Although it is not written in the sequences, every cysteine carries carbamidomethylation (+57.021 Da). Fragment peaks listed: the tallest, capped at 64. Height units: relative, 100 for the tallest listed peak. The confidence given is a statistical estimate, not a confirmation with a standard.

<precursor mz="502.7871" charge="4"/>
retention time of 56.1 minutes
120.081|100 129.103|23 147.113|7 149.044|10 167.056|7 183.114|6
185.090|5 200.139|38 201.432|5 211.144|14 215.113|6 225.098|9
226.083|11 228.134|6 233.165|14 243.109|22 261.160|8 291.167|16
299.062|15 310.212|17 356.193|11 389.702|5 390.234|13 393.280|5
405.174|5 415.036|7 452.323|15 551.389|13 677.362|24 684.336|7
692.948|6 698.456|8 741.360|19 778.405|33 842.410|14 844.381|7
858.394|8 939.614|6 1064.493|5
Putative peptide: KIPLVFLQNITGFM[Oxidation]VGSK
Est. probability: 99%
Formula: C94H154N22O24S; Theoretical neutral mass: 2007.1227 Da; Precursor error: -1.7 ppm; Share of listed intensity explained: 59%; Bonds covered: 10 of 17; From protein: Propionyl CoA carboxylase beta subunit (lpg1827, Q5ZUH1); Order taken from the database: K1-L4, L7-Q8, N9-I10, F13-M14, G16-S17
Interpreted peaks: y1 147.11 | y3 291.17 | y4 390.23 | y6 684.34 | y7 741.36 | y8 842.41 | b4 452.32 | b5 551.39 | b6 698.46 | b8 939.61 | y1-H2O 129.10 | y7-CH4SO 677.36 | y8-CH4SO 778.41 | int(PLV) 310.21 | int(LQN) 356.19 | Imm-F 120.08

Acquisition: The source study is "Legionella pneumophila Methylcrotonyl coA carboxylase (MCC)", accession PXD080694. The study covers Legionella pneumophila subsp. pneumophila and Legionella pneumophila subsp. pneumophila str. Philadelphia 1. Recorded for this sample: strain: Philadelphia 1 (ATCC 33152); extract: StrepXT affinity purification, SDS-PAGE gel band. The protein sample was treated with trypsin for digestion. Acquisition instrument: Orbitrap Exploris 240.